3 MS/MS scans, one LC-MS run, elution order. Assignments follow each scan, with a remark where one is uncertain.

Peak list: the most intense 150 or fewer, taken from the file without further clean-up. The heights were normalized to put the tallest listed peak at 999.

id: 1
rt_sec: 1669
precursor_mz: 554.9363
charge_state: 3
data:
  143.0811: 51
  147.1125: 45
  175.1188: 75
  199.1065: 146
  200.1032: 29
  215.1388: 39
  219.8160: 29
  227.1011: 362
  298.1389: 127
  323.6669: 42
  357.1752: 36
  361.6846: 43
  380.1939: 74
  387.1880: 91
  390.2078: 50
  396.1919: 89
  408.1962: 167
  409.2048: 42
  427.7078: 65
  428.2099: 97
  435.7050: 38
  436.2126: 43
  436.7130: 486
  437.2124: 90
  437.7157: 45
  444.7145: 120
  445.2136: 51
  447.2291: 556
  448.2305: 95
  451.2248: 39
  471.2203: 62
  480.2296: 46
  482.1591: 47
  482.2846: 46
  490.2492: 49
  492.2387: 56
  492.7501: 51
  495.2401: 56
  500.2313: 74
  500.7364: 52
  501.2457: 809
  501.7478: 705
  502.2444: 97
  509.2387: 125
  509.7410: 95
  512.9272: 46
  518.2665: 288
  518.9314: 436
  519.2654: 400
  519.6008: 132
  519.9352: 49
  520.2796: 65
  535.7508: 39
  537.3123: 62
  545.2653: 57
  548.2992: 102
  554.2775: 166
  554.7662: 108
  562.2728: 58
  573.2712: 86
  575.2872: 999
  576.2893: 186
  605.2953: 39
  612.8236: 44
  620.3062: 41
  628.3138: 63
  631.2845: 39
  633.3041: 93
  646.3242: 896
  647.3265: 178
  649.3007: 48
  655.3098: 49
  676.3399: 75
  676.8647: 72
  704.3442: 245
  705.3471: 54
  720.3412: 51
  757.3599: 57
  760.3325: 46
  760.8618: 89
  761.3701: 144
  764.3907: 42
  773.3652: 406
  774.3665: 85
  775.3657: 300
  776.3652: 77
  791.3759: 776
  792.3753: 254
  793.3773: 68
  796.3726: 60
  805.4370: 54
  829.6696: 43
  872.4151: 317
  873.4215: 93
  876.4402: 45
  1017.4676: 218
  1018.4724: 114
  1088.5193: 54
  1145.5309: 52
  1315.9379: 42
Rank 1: RLASM[Oxidation]AEEEGNRQR
Match confidence: very low
Competing matches: nothing close
Peak identities: y1 (175.1188) | y6^2 (380.1939) | y7^2 (444.7145) | y8 (1017.4676) | y8^2 (509.2387) | y9 (1088.5193) | b5 (575.2872) | b6 (646.3242) | b6^2 (323.6669) | b7 (775.3657) | y7-H2O^2 (435.7050) | y7-NH3^2 (436.2126) | y8-H2O^2 (500.2313) | y9-H2O^2 (535.7508) | b6-H2O (628.3138) | b7-H2O (757.3599) | y7^2 13C (445.2136) | y8-H2O^2 13C (500.7364) | y8^2 13C (509.7410) | b5 13C (576.2893) | b6 13C (647.3265) | b7 13C (776.3652) | y8 13C (1018.4724)

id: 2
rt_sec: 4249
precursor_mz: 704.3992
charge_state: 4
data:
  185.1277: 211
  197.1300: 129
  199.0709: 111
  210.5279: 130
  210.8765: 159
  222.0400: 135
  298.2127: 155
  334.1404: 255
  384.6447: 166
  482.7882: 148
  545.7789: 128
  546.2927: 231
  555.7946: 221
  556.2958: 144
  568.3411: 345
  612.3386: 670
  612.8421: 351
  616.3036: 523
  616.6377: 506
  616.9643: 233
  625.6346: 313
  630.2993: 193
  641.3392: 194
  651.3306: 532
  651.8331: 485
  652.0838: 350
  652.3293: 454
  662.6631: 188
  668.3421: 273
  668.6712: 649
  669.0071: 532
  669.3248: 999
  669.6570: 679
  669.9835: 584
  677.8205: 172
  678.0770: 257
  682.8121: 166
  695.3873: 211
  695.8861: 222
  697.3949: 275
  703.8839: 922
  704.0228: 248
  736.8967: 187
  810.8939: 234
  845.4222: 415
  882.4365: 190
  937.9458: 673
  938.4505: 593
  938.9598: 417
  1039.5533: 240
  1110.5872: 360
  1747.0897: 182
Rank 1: unidentified
Seems to contain ions of: AIIAENVHIGSGVK/2 at m/z 704.40, with b2 (185.1277) | b3 (298.2127) | b6 (612.3386) | y7 (697.3949) | y10 (1039.5533) | y11 (1110.5872)

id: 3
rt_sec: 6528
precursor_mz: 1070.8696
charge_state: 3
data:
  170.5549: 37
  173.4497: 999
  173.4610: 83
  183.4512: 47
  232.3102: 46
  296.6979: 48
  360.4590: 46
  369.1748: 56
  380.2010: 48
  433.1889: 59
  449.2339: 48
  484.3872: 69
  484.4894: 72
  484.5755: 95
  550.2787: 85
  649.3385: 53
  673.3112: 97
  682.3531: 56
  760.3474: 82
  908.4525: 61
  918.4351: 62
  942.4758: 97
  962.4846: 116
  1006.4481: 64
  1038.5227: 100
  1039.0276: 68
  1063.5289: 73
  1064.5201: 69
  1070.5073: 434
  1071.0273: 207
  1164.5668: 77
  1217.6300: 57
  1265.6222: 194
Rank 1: TTGATTSASPAGSTIGVAVDTVTTTGQQVTTNSK
Match confidence: low
Competing matches: nothing close
Peak identities: y4 (449.2339) | y5 (550.2787) | y9 (962.4846) | y10 (1063.5289) | y11 (1164.5668) | y12 (1265.6222) | y7-H2O^2 (380.2010) | b8-H2O (673.3112) | b9-H2O (760.3474)

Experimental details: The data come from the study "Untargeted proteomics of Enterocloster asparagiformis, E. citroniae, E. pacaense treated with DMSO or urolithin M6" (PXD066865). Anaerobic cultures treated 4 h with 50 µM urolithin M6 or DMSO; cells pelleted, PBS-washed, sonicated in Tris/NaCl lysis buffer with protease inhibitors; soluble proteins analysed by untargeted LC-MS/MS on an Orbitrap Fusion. The sample: material: cell lysate; treatment: vehicle (DMSO); time: 4 h. The protease used was trypsin. For these measurements the instrument was Orbitrap Fusion.